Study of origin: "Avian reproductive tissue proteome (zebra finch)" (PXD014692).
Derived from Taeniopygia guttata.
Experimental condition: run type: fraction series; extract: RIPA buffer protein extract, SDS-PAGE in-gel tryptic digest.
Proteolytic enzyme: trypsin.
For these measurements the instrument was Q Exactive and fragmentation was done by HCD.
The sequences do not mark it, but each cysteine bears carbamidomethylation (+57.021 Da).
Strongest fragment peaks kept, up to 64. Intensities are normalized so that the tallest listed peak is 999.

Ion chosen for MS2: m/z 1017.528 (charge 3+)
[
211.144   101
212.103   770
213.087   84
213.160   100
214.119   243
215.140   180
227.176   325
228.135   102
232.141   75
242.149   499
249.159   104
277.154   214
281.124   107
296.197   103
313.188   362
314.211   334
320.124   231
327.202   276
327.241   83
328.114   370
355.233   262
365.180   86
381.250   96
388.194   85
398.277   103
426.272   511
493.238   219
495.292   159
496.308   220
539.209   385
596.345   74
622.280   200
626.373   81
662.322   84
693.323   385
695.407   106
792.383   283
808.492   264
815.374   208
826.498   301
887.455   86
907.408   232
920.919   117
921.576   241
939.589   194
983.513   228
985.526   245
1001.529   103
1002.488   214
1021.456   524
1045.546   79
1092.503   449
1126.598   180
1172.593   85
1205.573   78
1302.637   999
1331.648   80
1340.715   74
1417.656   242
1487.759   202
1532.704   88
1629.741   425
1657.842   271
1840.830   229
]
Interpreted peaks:
* 365.18 = y2 +W[+31.9898]K
* 493.24 = y3 +Q
* 622.28 = y4 +E
* 693.32 = y5 +A
* 792.38 = y6 +V
* 907.41 = y7 +D
* 1021.46 = y8 +N
* 1092.50 = y9 +A
* 1205.57 = y10 +L
* 1302.64 = y11 +P
* 1417.66 = y12 +D
* 1532.70 = y13 +D
* 1629.74 = y14 +P
* 815.37 = y14 2+
* 1840.83 = y16 +PN
* 920.92 = y16 2+
* 314.21 = b3 +TVL
* 826.50 = b8
* 939.59 = b9 +L
* 296.20 = b3-H2O
* 496.31 = b5-H2O
* 808.49 = b8-H2O
* 921.58 = b9-H2O
* 211.14 = PL internal
* 212.10 = PN internal
* 213.09 = PD internal
* 213.16 = VL internal
* 227.18 = LL internal
* 242.15 = IQ internal
* 313.19 = IQA internal
* 328.11 = PDD internal
* 426.27 = IQAL internal
* 539.21 = PNPDD internal
Peptide call: TVLLSIQALLSAPNPDDPLANDVAEQW[+31.9898]K
Estimated probability: 0.90
Could also be: -
Formula: C135H216N34O46 | Share of listed intensity explained: 69% | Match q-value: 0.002 | Residues whose order the peaks leave open: T1-L3, L4-A8, L10-A12, P13-N14, W27-K28